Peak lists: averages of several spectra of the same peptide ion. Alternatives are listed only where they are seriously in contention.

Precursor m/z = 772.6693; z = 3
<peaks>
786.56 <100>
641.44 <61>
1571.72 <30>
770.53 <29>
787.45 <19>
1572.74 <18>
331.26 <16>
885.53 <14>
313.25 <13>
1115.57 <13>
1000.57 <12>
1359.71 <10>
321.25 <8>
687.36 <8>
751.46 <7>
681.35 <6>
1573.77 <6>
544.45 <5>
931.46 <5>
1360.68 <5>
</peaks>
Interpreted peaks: 331.26 y3+ +PSK, 544.45 y5+ +GR, 641.44 y6+ +P, 321.25 y6++, 770.53 y7+ +E, 885.53 y8+ +D, 1000.57 y9+ +D, 1115.57 y10+ +D, 1359.71 y12+ +ED, 1571.72 y14+ +PD, 786.56 y14++, 313.25 y3-H2O+, 1360.68 y12+ 13C, 1572.74 y14+ 13C
What it could be: {"VM[Oxidation]IQAADPDEDDDDEPGRPSK": "90%"}
PTMs: oxidation on M2
Molecular formula: C93H146N26O41S
Calculated mass: 2314.9859 Da
Intensity explained: 87%
Cleavages seen: 9 of 20
Order taken from the database: V1-D7, P8-D9, E10-D11, G17-R18, P19-K21

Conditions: The sample analysed here came from Zea mays. Fragmentation was done with HCD. The fragment scans are low resolution (about ±0.5 m/z).